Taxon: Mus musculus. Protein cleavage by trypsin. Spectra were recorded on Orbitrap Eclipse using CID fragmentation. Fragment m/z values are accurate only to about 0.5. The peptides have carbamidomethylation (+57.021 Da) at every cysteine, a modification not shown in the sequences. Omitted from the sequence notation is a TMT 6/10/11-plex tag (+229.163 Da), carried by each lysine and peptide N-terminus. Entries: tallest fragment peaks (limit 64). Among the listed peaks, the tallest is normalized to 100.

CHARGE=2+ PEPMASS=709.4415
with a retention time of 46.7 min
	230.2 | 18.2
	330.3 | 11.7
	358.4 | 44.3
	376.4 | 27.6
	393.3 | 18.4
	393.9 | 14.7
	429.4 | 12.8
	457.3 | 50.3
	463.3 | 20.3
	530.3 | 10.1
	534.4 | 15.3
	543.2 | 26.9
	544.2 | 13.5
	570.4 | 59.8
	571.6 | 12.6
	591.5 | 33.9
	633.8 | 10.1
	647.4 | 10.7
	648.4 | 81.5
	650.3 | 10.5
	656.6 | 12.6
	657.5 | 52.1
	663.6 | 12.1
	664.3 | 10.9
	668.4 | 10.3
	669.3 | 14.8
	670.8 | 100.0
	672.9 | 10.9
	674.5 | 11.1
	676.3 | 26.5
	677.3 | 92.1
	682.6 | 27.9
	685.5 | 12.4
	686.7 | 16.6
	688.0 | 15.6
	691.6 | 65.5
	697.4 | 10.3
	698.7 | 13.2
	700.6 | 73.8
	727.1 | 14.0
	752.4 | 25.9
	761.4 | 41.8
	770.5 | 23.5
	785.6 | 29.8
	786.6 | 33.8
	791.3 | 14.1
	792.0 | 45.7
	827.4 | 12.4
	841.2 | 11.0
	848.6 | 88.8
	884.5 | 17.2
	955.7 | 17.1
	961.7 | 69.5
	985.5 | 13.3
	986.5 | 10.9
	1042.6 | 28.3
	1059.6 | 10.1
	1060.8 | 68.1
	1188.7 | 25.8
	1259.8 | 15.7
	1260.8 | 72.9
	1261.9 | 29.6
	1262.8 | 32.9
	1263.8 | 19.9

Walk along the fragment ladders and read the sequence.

The neutral mass calculated from the precursor m/z 709.4415 and charge 2+ is 1416.868 Da.

y series, C-terminal residue first, counted from water plus a proton (19.018):
y1 376.4: +357.4 = K(+229.16)
y2 463.3: +86.9 = S
y3 534.4: +71.1 = A
y4 591.5: +57.1 = G
y5 648.4: +56.9 = G
y6 761.4: +113.0 = L/I
y7 848.6: +87.2 = S
y8 961.7: +113.1 = L/I
y9 1060.8: +99.1 = V
How far from the last y ion to MH+? 357.1 = Q with the terminal +229.16

Series: b; read from: N-terminus; start: a proton (1.007):
b1 358.4: +357.4 = Q with the terminal +229.16
b2 457.3: +98.9 = V
b3 570.4: +113.1 = L/I
b4 657.5: +87.1 = S
b5 770.5: +113.0 = L/I
b6 827.4: +56.9 = G
b7 884.5: +57.1 = G
b8 955.7: +71.2 = A
b9 1042.6: +86.9 = S
From the final b ion to the full peptide (MH+, water subtracted): 357.3 = K(+229.16)

Peptide matched to the spectrum: QVLSLGGASK, computed mass 1416.871 Da. Telling L from I takes more than these masses.

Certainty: confident
Matched peaks: 376.4 is y1; 463.3 is y2; 534.4 is y3; 591.5 is y4; 648.4 is y5; 761.4 is y6; 848.6 is y7; 961.7 is y8; 1060.8 is y9; 358.4 is b1; 457.3 is b2; 570.4 is b3; 657.5 is b4; 770.5 is b5; 827.4 is b6; 884.5 is b7; 955.7 is b8; 1042.6 is b9; 330.3 is a1; 429.4 is a2; 700.6 is parent-H2O++